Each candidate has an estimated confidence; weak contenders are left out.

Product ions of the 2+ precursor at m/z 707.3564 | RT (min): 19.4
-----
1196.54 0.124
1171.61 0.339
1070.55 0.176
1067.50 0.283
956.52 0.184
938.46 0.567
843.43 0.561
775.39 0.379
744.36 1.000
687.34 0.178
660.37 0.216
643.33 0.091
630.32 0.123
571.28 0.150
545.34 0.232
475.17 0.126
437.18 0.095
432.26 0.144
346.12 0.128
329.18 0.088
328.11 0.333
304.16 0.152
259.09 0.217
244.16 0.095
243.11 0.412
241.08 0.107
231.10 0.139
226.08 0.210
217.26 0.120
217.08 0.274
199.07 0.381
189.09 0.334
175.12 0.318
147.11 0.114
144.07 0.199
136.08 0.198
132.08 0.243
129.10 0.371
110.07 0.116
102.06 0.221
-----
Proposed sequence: NQTNLVGGPSSSPR
ID confidence: 0.99
Mods: none | Calculated mass: 1412.7008 Da | Error: -1.8 ppm | Share of listed intensity explained: 38% | Precursor neutral mass: 1412.698 Da | Stretches of unproven order: N1-Q2, P9-P13
Marked peaks: 175.12 y1; 630.32 y6; 687.34 y7; 744.36 y8; 843.43 y9; 956.52 y10; 1070.55 y11; 1171.61 y12; 243.11 b2; 571.28 b5; 226.08 b2-NH3; 329.18 TNL internal

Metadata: Species: Giardia duodenalis assemblage B. The study tests how stable transfection with a plasmid expressing a foreign gene (E. coli glucuronidase A, GusA, with a puromycin resistance marker) changes the whole proteome of Giardia lamblia WBC6 trophozoites. Untransfected and GusA-transfected trophozoites were compared by label-free shotgun proteomics with three biological replicates each and three repeat injections. The sample: strain: WBC6; material: trophozoites; genotype: wild type (untransfected); medium: modified TYI-S-33. The protein sample was treated with trypsin for digestion. Fragmentation was carried out by HCD, with Q Exactive HF as the instrument.